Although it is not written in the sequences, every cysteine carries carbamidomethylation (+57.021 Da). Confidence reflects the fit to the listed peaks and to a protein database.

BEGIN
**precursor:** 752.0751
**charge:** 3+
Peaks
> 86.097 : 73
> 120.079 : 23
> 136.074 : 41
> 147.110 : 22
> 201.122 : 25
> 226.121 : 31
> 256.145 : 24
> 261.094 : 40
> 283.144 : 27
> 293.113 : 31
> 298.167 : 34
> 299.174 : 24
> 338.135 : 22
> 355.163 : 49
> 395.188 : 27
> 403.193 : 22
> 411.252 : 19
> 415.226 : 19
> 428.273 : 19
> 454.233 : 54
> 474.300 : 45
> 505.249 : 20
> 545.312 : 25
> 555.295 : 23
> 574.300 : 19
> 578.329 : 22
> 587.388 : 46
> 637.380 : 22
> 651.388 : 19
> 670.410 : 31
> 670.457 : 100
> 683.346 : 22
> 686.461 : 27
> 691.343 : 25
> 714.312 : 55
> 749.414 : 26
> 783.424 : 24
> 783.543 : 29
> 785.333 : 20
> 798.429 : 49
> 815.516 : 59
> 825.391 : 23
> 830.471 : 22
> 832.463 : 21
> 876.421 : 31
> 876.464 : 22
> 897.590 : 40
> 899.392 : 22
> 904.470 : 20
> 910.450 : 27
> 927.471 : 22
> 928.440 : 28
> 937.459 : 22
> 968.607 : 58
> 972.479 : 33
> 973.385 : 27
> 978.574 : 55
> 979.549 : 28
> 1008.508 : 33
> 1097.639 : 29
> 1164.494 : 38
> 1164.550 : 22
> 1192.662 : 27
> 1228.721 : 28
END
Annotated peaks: 86.10 immonium L/I | 299.17 int ANL | 355.16 int PQE | 454.23 int PQEV | 555.30 b5-H2O | 670.46 y6 | 783.54 y7 | 798.43 b7 | 832.46 y15-H2O^2+ | 897.59 y8 | 910.45 b8-NH3 | 927.47 b8 | 968.61 y9 | 1228.72 y11
Peptide call: LMQSLPQEVMEANLPSILLK
Est. probability: 0.90
Molecular formula: C100H172N24O30S2; Error: -3.5 ppm; Intensity explained: 30%; Source protein: Small subunit processome component 20 homolog (UTP20, O75691); Residues: 1830-1849; Taxon: Homo sapiens

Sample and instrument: This sample is of Homo sapiens origin. Digestion: trypsin. The instrument in this experiment was TripleTOF 5600.